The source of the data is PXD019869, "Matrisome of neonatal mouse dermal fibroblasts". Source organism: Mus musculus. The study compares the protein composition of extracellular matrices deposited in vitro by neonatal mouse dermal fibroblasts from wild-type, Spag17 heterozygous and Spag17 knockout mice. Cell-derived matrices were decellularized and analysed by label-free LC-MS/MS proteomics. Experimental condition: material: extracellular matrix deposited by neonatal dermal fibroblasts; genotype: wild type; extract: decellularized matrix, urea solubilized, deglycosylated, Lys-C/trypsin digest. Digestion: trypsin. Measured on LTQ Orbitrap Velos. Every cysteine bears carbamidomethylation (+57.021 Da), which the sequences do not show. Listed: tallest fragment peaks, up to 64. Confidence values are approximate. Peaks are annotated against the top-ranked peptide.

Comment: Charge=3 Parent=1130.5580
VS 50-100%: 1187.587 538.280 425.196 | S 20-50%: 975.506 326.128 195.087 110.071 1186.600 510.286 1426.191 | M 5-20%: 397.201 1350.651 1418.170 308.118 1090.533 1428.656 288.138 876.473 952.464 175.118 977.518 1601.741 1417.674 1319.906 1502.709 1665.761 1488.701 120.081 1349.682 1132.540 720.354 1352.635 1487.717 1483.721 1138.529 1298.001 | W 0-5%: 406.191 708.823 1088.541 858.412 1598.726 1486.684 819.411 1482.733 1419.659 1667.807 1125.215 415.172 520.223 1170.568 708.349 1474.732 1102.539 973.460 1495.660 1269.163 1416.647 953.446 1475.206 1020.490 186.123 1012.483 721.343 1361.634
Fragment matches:
1187.587 → y11
538.280 → b5
425.196 → b4
975.506 → y9
326.128 → b3
195.087 → b2
110.071 → imm. H
510.286 → a5
1426.191 → y25++
397.201 → a4
1350.651 → y12
1418.170 → y25-NH3++ isotope
308.118 → b3-H2O
1090.533 → y10
288.138 → GMV internal
175.118 → y1
1601.741 → y14
1417.674 → y25-NH3++
120.081 → imm. F
720.354 → y6
1487.717 → y13
1483.721 → b27-NH3++
406.191 → y3
819.411 → y7
1482.733 → y26++
415.172 → NHY internal
520.223 → y4
1170.568 → y11-NH3
ID: HGMVIPSMYNNLGLFINHYPN(+0.98)GVVTVNCAR at M+1, 0.90
Mods: deamidation on N21
Formula: C150H230N42O42S3
Theoretical neutral mass: 3387.6315 Da
Matched intensity: 74%
Cleavages seen: 15 of 29